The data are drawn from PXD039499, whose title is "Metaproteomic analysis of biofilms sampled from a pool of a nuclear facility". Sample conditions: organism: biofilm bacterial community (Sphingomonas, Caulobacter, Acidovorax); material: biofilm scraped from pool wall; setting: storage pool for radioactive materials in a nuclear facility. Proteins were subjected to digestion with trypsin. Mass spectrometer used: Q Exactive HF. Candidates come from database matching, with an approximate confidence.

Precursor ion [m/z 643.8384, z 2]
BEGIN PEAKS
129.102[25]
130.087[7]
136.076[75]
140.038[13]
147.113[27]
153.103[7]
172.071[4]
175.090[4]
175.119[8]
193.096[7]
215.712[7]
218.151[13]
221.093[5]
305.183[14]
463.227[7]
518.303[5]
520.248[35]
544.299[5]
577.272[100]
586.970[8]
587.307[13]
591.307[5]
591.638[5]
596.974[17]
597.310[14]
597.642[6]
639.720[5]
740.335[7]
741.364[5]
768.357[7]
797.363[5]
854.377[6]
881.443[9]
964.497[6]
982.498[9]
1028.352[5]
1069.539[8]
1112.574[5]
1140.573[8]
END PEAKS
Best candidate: AENARPELTSAK
Probability correct: 0.90
Chemical formula: C53H91N17O20; Precursor error: -0.3 ppm; Cleavages seen: 5 of 11; Precursor neutral mass: 1285.662 Da; Residues the ladder does not order: A1-E7
Matched peaks:
BEGIN PEAKS
129.102[25] y1-H2O
130.087[7] y1-NH3
136.076[75] none
140.038[13] none
147.113[27] y1
153.103[7] none
172.071[4] none
175.090[4] none
175.119[8] none
193.096[7] none
215.712[7] none
218.151[13] y2
221.093[5] none
305.183[14] y3
463.227[7] none
518.303[5] none
520.248[35] none
544.299[5] none
577.272[100] none
586.970[8] none
587.307[13] none
591.307[5] none
591.638[5] none
596.974[17] none
597.310[14] none
597.642[6] none
639.720[5] none
740.335[7] none
741.364[5] none
768.357[7] b7
797.363[5] none
854.377[6] none
881.443[9] b8
964.497[6] b9-H2O
982.498[9] b9
1028.352[5] none
1069.539[8] b10
1112.574[5] a11
1140.573[8] b11
END PEAKS